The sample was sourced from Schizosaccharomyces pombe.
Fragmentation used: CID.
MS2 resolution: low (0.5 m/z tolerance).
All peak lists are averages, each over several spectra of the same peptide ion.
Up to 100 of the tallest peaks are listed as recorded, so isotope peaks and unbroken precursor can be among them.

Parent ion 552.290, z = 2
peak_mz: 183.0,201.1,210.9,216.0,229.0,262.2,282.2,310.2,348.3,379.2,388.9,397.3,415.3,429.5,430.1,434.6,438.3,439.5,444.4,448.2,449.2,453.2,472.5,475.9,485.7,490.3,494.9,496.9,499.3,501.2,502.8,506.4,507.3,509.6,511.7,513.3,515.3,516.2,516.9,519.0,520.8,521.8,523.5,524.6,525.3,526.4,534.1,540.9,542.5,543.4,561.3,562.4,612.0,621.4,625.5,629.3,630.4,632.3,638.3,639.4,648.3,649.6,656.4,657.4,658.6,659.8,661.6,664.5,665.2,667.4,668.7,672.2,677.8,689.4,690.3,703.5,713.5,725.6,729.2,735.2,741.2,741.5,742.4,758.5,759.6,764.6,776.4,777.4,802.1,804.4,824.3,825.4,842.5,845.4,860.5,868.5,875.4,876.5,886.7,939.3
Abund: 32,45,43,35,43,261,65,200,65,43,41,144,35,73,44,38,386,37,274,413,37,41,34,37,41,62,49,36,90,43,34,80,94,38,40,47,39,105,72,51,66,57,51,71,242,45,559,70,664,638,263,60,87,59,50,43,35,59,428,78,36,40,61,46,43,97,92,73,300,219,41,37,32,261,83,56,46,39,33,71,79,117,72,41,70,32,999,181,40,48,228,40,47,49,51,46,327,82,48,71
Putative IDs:
1) EVVSQLWDK (confident)
Mods: none
Theoretical neutral mass: 1102.5659 Da
Protein match: Cell division control protein 73 (cdc73, Q9UUE7)
Residues: 347-355
Species: Schizosaccharomyces pombe
Peak annotations: 262.2 = y2 | 448.2 = y3 | 561.3 = y4 | 689.4 = y5 | 776.4 = y6 | 875.4 = y7 | 438.3 = y7 2+ | 415.3 = b4 | 656.4 = b6 | 842.5 = b7 | 310.2 = b3-H2O | 397.3 = b4-H2O | 525.3 = b5-H2O | 638.3 = b6-H2O | 201.1 = a2 | 449.2 = y3 13C | 526.4 = b5-H2O 13C | 562.4 = y4 13C | 690.3 = y5 13C | 777.4 = y6 13C | 876.5 = y7 13C